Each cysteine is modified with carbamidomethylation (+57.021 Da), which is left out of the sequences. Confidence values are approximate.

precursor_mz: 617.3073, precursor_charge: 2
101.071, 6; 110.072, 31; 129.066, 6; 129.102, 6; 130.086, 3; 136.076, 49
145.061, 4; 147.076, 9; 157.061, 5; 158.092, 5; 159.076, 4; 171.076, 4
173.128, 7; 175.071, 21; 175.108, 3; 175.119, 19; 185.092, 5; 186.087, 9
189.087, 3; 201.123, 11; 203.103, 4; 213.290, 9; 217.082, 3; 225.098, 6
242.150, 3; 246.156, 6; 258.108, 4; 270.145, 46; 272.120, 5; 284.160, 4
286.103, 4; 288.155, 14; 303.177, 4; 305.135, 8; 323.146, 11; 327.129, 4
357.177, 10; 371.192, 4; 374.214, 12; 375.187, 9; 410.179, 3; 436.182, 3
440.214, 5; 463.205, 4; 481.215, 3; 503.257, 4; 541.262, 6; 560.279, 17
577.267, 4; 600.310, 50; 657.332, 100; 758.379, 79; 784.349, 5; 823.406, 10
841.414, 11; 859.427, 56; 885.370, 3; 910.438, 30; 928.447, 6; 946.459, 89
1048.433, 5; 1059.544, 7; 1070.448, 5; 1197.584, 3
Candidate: SSLSTTGPEAQR, probability 99%
Monoisotopic mass: 1232.5997 Da
Precursor mass error: +0.3 ppm
Share of listed intensity explained: 68%
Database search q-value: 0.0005
Neutral mass: 1232.600 Da
Order not fixed by the main ion series: none
Matched peaks: y1 (175.119) | y2 (303.177) | y3 (374.214) | y4 (503.257) | y5 (600.310) | y6 (657.332) | y7 (758.379) | y8 (859.427) | y9 (946.459) | y10 (1059.544) | b2 (175.071) | b3 (288.155) | b4 (375.187) | y1-NH3 (158.092) | y8-H2O (841.414) | y9-H2O (928.447) | b2-H2O (157.061) | b3-H2O (270.145) | b4-H2O (357.177) | a2 (147.076) | int(TG) (159.076) | int(ST-H2O) (171.076) | int(SL-CO) (173.128) | int(TT-CO) (175.108) | int(TT-H2O) (185.092) | int(ST) (189.087) | int(SL) (201.123) | int(TT) (203.103) | Imm-Q (101.071)

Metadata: Sample organism: Nicotiana benthamiana. Recorded for this sample: material: leaf; extract: streptavidin-enriched biotinylated proteins; treatment: biotin labelling; method: Q Exactive HF, top7; pooled peak list. Proteolytic enzyme: trypsin. The peak lists were processed by MaxQuant, which moves fragments of known charge to their 1+ m/z.